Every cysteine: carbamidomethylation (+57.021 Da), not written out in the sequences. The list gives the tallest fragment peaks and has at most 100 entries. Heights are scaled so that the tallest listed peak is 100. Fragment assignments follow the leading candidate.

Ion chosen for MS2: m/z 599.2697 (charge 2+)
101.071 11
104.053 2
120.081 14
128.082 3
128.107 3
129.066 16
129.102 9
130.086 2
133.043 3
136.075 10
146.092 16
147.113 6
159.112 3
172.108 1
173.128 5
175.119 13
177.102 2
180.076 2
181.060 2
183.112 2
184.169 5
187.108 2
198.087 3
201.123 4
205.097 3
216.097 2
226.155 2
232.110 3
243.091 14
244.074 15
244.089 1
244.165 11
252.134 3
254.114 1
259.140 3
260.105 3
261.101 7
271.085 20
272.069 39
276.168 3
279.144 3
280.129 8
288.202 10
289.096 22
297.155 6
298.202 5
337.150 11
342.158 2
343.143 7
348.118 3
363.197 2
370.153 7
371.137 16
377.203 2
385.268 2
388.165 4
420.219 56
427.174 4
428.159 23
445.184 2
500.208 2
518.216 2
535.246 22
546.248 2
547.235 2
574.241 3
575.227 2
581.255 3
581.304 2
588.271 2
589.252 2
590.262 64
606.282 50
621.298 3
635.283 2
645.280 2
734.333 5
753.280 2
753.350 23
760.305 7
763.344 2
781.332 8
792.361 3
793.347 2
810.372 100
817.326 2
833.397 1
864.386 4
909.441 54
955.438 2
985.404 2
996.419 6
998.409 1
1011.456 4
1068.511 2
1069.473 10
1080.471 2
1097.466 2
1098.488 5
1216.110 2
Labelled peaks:
m/z 101.07: a1+
m/z 120.08: immonium F
m/z 133.04: immonium C(cam)
m/z 175.12: y1+
m/z 177.10: internal GF-CO
m/z 205.10: internal GF
m/z 232.11: internal CV-CO
m/z 259.14: y2-NH3+
m/z 260.11: internal CV
m/z 261.10: a2+
m/z 271.09: b2-H2O+
m/z 272.07: b2-NH3+
m/z 276.17: y2+
m/z 289.10: b2+
m/z 363.20: y3+
m/z 370.15: b3-H2O+
m/z 371.14: b3-NH3+
m/z 388.17: b3+
m/z 420.22: y4+
m/z 427.17: b4-H2O+
m/z 428.16: b4-NH3+
m/z 445.18: b4+
m/z 518.22: y5-NH3+
m/z 535.25: y5+
m/z 574.24: b5-H2O+
m/z 575.23: b5-NH3+
m/z 588.27: y6-H2O+
m/z 589.25: y6-NH3+
m/z 590.26: p-H2O++
m/z 606.28: y6+
m/z 645.28: b6-H2O+
m/z 753.35: y7+
m/z 760.31: b7-H2O+
m/z 792.36: y8-H2O+
m/z 793.35: y8-NH3+
m/z 810.37: y8+
m/z 817.33: b8-H2O+
m/z 909.44: y9+
m/z 1069.47: y10+
Peptide: QCVGFADGSTR [0.99]
Modifications: only the fixed ones
Chemical formula: C48H76N16O18S
Monoisotopic mass: 1196.5244 Da
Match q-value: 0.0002
Protein match: Neurogenic locus notch homolog protein 1-like isoform X1 (LOC116305499, A0A6P8IW82)
Precursor neutral mass: 1196.525 Da
Order not shown by the fragments: none

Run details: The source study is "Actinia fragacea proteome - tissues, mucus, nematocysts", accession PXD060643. organism=Actinia fragacea. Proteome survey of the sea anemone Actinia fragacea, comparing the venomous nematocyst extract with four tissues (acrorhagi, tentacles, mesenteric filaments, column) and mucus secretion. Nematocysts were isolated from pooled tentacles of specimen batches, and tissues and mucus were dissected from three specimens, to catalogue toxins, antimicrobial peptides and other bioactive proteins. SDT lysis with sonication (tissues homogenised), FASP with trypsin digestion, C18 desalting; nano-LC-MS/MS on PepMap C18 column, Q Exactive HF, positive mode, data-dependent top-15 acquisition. The sample: material: nematocysts; extract: SDT buffer protein extract, trypsin digest. For digestion, trypsin was used. Which instrument? Q Exactive HF.